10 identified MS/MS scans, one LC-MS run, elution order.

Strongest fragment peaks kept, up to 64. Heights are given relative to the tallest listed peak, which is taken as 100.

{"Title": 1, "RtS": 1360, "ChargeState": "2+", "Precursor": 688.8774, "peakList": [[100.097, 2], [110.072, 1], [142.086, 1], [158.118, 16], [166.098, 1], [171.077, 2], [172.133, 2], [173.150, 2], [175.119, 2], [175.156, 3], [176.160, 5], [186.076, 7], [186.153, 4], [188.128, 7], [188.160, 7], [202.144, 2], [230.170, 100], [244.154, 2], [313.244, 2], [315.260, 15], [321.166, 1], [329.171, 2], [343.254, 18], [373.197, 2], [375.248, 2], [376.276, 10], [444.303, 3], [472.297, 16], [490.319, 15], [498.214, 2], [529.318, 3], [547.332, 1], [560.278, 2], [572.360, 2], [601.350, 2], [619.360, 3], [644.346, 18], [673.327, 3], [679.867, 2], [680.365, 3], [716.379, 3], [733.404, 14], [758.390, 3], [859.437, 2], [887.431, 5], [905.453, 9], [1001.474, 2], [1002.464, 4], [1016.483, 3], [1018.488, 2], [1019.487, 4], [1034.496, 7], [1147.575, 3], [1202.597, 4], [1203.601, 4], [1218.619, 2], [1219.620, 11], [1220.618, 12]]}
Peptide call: [TMT6plex]-IEGDNENK[TMT6plex]
Est. probability: 99%
Peaks accounted for: {"whole tag": 230.170, "b1": 343.254, "b4": 644.346, "b2": 472.297, "y2": 490.319, "a1": 315.260, "y4": 733.404, "y1": 376.276, "y6": 905.453, "y7": 1034.496, "b6": 887.431, "b5": 758.390, "y4-NH3": 716.379, "a2": 444.303, "parent-NH3^2": 680.365, "y3": 619.360, "b3": 529.318, "y7-H2O": 1016.483, "b7": 1001.474, "a6": 859.437, "parent-H2O^2": 679.867, "y3-H2O": 601.350}

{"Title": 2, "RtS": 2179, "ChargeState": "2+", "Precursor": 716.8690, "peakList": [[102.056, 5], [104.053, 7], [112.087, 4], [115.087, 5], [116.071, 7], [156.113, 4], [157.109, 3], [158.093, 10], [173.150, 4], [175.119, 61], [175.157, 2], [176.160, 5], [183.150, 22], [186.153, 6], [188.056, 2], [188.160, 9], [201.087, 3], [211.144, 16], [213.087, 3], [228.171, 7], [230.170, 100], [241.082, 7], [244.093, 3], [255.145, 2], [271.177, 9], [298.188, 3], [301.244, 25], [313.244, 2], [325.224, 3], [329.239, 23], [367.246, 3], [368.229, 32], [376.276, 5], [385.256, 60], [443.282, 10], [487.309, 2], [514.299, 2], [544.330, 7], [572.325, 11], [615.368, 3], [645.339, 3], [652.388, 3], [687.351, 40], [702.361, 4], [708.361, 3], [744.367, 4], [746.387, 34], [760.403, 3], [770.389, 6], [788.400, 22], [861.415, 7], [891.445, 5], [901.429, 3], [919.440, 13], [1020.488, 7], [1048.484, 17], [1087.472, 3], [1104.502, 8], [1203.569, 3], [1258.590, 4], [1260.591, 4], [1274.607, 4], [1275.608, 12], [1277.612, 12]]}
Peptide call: [TMT6plex]-VNEDTMEPLR
Est. probability: 99%
Peaks accounted for: {"whole tag": 230.170, "y1": 175.119, "y3": 385.256, "b4": 687.351, "y6": 746.387, "y3-NH3": 368.229, "a1": 301.244, "b1": 329.239, "b5": 788.400, "internal PL-CO": 183.150, "b7": 1048.484, "internal PL": 211.144, "b6": 919.440, "b3": 572.325, "b2": 443.282, "y1-NH3": 158.093, "y2-NH3": 271.177, "y9": 1104.502, "y7": 861.415, "a7": 1020.488, "Imm-M": 104.053, "a3": 544.330, "b5-H2O": 770.389, "a6": 891.445, "Imm-E": 102.056, "Imm-R-NH3": 112.087, "y5": 645.339, "y3-H2O": 367.246, "internal NE": 244.093, "b6-H2O": 901.429, "parent-NH3^2": 708.361, "y1-H2O": 157.109, "a5": 760.403, "y9-NH3": 1087.472, "y4": 514.299}

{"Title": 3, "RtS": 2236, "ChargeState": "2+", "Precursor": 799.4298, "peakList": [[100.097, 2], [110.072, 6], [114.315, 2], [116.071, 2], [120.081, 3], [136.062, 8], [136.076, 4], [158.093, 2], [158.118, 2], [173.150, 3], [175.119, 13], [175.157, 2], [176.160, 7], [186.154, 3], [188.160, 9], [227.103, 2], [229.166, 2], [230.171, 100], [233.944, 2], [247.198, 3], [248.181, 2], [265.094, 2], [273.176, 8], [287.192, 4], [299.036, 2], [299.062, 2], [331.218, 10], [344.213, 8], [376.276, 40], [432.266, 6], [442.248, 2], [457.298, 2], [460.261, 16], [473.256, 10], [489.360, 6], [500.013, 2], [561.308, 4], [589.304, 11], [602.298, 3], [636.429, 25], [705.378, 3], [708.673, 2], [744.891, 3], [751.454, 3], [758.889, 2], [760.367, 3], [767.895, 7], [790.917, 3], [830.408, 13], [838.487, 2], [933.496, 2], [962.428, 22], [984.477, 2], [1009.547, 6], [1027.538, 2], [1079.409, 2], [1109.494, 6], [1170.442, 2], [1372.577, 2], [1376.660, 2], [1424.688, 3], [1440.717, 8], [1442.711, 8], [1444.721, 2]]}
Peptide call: [TMT6plex]-TEEGNSDFLK[TMT6plex]
Est. probability: 99%
Peaks accounted for: {"whole tag": 230.171, "y1": 376.276, "y3": 636.429, "b7": 962.428, "b2": 460.261, "b3": 589.304, "b1": 331.218, "y7": 1009.547, "a2": 432.266, "y2": 489.360, "b8": 1109.494, "a3": 561.308, "parent-NH3^2": 790.917, "y4": 751.454, "Imm-F": 120.081, "b5": 760.367, "y5": 838.487, "b2-H2O": 442.248}

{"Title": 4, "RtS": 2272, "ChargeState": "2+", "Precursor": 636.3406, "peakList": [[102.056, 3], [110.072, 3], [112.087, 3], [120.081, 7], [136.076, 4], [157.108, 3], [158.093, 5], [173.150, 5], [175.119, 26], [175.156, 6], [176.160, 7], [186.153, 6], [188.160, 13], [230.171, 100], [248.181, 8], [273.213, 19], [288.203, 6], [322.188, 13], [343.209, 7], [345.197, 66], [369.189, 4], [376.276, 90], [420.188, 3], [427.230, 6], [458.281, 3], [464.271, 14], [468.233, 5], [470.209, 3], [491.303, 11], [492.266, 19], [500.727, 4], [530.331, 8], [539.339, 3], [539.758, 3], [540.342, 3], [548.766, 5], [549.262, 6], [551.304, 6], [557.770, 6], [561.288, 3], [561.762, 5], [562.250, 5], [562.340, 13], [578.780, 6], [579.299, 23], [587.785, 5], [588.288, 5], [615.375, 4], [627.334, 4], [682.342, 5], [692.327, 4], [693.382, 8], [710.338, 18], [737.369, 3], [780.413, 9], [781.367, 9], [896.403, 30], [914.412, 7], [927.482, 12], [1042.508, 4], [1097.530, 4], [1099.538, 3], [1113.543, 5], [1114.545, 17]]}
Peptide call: [TMT6plex]-DFSMADK[TMT6plex]
Est. probability: 99%
Peaks accounted for: {"whole tag": 230.171, "y1": 376.276, "b1": 345.197, "b6": 896.403, "b3": 579.299, "b2": 492.266, "b4": 710.338, "a2": 464.271, "y3": 562.340, "y6": 927.482, "y2": 491.303, "y5": 780.413, "y4": 693.382, "Imm-F": 120.081, "a3": 551.304, "a4": 682.342, "b4-H2O": 692.327, "parent-H2O^2": 627.334, "b3-H2O": 561.288}

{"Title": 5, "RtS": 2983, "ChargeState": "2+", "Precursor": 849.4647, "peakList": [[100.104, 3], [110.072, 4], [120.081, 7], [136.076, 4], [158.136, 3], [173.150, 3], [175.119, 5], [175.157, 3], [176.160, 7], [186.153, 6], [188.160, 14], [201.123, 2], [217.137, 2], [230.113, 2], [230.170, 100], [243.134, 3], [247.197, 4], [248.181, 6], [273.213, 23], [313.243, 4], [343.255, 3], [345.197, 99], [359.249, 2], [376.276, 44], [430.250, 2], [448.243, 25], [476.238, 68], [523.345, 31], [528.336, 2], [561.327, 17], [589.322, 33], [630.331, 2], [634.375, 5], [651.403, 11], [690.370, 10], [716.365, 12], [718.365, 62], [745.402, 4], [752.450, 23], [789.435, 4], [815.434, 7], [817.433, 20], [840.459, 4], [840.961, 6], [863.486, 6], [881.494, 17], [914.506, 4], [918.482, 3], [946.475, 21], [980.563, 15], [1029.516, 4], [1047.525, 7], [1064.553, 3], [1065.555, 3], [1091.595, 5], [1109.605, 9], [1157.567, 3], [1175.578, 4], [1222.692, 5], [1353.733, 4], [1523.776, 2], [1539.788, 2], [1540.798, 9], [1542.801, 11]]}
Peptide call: [TMT6plex]-DMIEVETQFK[TMT6plex]
Est. probability: 99%
Peaks accounted for: {"whole tag": 230.170, "b1": 345.197, "b2": 476.238, "b4": 718.365, "y1": 376.276, "b3": 589.322, "y2": 523.345, "a2": 448.243, "y4": 752.450, "b6": 946.475, "b5": 817.433, "a3": 561.327, "y5": 881.494, "y6": 980.563, "y3": 651.403, "a4": 690.370, "y7": 1109.605, "b7": 1047.525, "Imm-F": 120.081, "parent-H2O^2 iso1": 840.961, "y5-H2O": 863.486, "y3-NH3": 634.375, "y7-H2O": 1091.595, "y8": 1222.692, "y9": 1353.733, "a5": 789.435, "b7-H2O": 1029.516, "b8": 1175.578, "parent-H2O^2": 840.459, "b8-H2O": 1157.567, "a6": 918.482, "internal IE": 243.134, "internal TQ": 230.113, "y1-NH3": 359.249}

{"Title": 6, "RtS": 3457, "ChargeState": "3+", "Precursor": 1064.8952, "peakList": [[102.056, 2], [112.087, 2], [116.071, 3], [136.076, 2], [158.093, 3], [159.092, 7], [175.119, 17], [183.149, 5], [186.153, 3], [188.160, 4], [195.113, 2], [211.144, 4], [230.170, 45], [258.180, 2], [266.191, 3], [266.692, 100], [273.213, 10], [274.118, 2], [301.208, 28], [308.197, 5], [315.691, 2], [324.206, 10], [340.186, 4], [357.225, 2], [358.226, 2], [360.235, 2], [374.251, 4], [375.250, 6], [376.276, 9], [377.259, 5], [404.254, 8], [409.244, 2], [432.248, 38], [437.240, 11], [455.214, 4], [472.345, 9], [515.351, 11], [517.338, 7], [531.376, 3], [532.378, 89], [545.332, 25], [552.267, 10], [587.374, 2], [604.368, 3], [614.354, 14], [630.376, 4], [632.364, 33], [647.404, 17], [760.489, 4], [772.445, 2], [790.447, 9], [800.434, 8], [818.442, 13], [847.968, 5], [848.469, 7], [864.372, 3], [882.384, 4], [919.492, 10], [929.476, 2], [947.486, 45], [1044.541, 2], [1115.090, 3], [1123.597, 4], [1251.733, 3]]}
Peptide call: [TMT6plex]-AMLSWEPPLEDGGSEITNYIIDK[TMT6plex]R
Est. probability: 99%
Peaks accounted for: {"y2^2": 266.692, "y2": 532.378, "b6": 947.486, "whole tag": 230.170, "b2": 432.248, "b4": 632.364, "b1": 301.208, "b3": 545.332, "y3": 647.404, "y1": 175.119, "b4-H2O": 614.354, "b5": 818.442, "internal EPPL": 437.240, "y2-NH3": 515.351, "y3^2": 324.206, "a6": 919.492, "a1": 273.213, "internal PPLED": 552.267, "a5": 790.447, "a2": 404.254, "b5-H2O": 800.434, "Imm-W": 159.092, "a3": 517.338, "y13^2 iso1": 848.469, "internal PL-CO": 183.149, "y13^2": 847.968, "internal PPL": 308.197, "y18^2": 1123.597, "internal PL": 211.144, "internal PLED": 455.214, "y4": 760.489, "internal PLE": 340.186, "y3-NH3": 630.376, "a4": 604.368, "y1-NH3": 158.093, "y18-NH3^2": 1115.090, "y8": 1251.733, "y2-NH3^2": 258.180, "y3-NH3^2": 315.691, "internal SW": 274.118, "Imm-R-NH3": 112.087, "Imm-E": 102.056, "internal PP": 195.113, "Imm-Y": 136.076, "b7": 1044.541, "b6-H2O": 929.476}

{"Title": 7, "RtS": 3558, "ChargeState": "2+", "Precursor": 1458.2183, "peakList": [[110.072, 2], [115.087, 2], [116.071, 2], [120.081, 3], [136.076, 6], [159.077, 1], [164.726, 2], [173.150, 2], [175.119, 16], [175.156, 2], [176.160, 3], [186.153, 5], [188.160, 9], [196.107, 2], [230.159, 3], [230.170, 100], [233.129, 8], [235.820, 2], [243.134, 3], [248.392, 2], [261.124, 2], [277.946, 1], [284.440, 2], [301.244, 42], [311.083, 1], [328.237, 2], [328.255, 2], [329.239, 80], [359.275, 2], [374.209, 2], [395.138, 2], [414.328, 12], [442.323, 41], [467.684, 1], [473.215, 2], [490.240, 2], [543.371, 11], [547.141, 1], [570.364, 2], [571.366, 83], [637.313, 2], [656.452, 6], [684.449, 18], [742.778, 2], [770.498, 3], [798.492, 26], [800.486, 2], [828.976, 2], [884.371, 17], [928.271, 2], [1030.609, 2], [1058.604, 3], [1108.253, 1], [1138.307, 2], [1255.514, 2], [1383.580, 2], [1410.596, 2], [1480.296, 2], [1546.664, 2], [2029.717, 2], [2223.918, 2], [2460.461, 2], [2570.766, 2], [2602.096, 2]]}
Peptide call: [TMT6plex]-VIEINPYLLGTM[Oxidation]AGGAADC[Carbamidomethyl]SFWER
Est. probability: 90%
Peaks accounted for: {"whole tag": 230.170, "b3": 571.366, "b1": 329.239, "a1": 301.244, "b2": 442.323, "b5": 798.492, "b4": 684.449, "y6": 884.371, "y1": 175.119, "a2": 414.328, "a3": 543.371, "internal PY-CO": 233.129, "a4": 656.452, "Imm-Y": 136.076, "a5": 770.498, "internal IE": 243.134, "b7": 1058.604, "Imm-F": 120.081, "y4": 637.313, "internal C[Carbamidomethyl]SF": 395.138, "y3-NH3": 473.215, "y3": 490.240, "a7": 1030.609, "internal PY": 261.124, "y11": 1255.514, "internal PYL": 374.209, "internal GT": 159.077}

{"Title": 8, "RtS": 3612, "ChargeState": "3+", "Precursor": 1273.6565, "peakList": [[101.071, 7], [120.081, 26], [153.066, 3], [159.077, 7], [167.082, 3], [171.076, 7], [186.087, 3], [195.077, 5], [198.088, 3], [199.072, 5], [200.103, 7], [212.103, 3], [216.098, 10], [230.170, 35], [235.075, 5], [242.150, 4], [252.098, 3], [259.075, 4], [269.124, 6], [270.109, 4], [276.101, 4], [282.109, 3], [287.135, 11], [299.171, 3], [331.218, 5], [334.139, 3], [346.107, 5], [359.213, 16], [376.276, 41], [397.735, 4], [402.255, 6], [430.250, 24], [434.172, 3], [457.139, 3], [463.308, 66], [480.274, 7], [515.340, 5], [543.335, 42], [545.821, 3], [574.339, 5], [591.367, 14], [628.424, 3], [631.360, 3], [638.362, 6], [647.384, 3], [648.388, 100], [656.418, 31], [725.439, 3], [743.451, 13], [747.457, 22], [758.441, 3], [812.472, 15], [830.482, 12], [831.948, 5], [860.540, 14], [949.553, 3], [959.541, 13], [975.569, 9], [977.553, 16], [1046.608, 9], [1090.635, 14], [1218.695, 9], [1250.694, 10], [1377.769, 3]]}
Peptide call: [TMT6plex]-EALISSFLQGTSQAVSAQM[Oxidation]SESAGFADLVGQSK[TMT6plex]
Est. probability: 99%
Peaks accounted for: {"y4": 648.388, "y2": 463.308, "b3": 543.335, "y1": 376.276, "whole tag": 230.170, "b4": 656.418, "Imm-F": 120.081, "b2": 430.250, "y5": 747.457, "b1": 359.213, "b7": 977.553, "b6-H2O": 812.472, "y6": 860.540, "b8": 1090.635, "y3": 591.367, "b5": 743.451, "b7-H2O": 959.541, "b6": 830.482, "internal QGT": 287.135, "internal SQ": 216.098, "y10": 1250.694, "y7": 975.569, "y8": 1046.608, "b9": 1218.695, "Imm-Q": 101.071, "internal GT": 159.077, "internal QA": 200.103, "a2": 402.255, "internal QGT-H2O": 269.124, "a3": 515.340, "internal M[Oxidation]S": 235.075, "a1": 331.218, "y3-NH3": 574.339, "internal LQ": 242.150, "internal QM[Oxidation]": 276.101, "y4-NH3": 631.360, "internal SQ-H2O": 198.088, "b5-H2O": 725.439, "a7": 949.553, "internal LQG": 299.171, "a4": 628.424, "internal SAQM[Oxidation]": 434.172, "internal FAD": 334.139, "internal QG": 186.087}

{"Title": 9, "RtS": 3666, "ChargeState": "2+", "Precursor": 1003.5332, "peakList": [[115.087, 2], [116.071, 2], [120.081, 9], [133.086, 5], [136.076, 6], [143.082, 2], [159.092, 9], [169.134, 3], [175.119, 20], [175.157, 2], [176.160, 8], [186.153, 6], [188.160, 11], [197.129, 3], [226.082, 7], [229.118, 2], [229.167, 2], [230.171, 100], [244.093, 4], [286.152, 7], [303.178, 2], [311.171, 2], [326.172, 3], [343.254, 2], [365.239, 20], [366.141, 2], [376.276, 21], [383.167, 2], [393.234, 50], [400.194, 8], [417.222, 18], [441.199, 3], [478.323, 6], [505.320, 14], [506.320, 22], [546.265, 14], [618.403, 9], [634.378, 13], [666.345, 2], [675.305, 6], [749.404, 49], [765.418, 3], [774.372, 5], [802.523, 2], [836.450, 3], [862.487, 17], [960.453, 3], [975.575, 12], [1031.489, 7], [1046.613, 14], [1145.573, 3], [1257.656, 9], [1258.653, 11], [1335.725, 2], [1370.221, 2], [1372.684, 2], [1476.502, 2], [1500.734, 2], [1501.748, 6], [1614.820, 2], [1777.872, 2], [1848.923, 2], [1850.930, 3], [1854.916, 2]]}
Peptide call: [TMT6plex]-YLQDLLAWVEENQR
Est. probability: 99%
Peaks accounted for: {"whole tag": 230.171, "b1": 393.234, "b4": 749.404, "b2": 506.320, "a1": 365.239, "y1": 175.119, "y3": 417.222, "b5": 862.487, "y4": 546.265, "b7": 1046.613, "b3": 634.378, "b6": 975.575, "y10 iso1": 1258.653, "Imm-W": 159.092, "y10": 1257.656, "y3-NH3": 400.194, "y8": 1031.489, "y2-NH3": 286.152, "a2": 478.323, "y5": 675.305, "Imm-Y": 136.076, "y6": 774.372, "internal QD": 244.093, "y7": 960.453, "internal DL": 229.118, "y11": 1372.684, "y2": 303.178, "y12": 1500.734}

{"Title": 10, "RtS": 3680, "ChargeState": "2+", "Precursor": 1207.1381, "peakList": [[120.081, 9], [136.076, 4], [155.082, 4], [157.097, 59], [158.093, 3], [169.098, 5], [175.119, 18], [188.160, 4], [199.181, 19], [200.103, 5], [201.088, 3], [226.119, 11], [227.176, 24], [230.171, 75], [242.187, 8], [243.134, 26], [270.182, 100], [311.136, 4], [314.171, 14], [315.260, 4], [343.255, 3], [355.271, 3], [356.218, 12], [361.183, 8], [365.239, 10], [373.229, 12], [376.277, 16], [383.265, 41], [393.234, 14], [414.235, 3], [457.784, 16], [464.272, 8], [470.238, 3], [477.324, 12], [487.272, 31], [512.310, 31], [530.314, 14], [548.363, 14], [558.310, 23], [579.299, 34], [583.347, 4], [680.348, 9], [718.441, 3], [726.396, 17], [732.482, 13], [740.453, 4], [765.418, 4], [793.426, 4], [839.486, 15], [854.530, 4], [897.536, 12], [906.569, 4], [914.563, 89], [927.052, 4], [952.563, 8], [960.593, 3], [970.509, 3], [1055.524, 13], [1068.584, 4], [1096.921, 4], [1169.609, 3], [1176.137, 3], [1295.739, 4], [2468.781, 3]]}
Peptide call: [TMT6plex]-YADTLFDILVAGSM[Oxidation]LAPGGTR
Est. probability: 90%
Peaks accounted for: {"whole tag": 230.171, "b3": 579.299, "y1": 175.119, "b1": 393.234, "b7": 1055.524, "a1": 365.239, "Imm-F": 120.081, "b4": 680.348, "b2": 464.272, "y12-CH4SO": 1068.584, "b5": 793.426, "Imm-Y": 136.076, "y1-NH3": 158.093, "y5-NH3": 470.238}

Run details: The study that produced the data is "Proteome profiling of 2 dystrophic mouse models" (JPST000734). Taxonomy: Mus musculus. Proteolytic enzyme: trypsin. Fragmentation by HCD; spectra measured on Q Exactive.